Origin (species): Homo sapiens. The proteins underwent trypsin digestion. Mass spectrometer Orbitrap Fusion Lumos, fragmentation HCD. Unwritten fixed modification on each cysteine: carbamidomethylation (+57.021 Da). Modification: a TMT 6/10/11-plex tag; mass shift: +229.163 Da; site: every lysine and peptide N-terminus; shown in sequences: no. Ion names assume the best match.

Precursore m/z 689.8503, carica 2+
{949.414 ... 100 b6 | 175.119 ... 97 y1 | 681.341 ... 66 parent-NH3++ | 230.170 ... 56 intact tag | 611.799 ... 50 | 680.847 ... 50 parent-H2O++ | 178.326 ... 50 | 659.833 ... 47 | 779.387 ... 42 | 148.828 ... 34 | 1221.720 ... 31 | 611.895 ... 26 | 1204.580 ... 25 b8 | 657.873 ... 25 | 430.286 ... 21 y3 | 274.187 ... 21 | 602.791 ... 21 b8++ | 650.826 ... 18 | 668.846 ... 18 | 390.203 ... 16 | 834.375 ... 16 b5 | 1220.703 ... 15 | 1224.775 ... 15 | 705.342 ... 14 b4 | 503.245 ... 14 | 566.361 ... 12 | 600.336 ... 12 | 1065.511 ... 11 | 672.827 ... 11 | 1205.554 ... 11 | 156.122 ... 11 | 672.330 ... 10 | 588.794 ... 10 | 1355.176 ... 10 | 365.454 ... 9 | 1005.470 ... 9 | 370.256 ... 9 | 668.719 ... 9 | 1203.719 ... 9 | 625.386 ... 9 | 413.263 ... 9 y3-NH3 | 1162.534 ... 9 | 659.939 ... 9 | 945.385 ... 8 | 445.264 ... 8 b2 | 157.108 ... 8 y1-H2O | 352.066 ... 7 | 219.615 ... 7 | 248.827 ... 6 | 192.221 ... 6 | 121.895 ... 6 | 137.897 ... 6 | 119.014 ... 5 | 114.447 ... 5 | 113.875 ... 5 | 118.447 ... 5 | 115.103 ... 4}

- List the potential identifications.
  1. SQMEEDVRR (confidence 90%)

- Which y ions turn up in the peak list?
  y1 and y3.

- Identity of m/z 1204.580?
  m/z 1204.580 is due to b8, that is, the first 8 residues (SQMEEDVR), charge 1+.

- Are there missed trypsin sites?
  Yes, 1: after R8.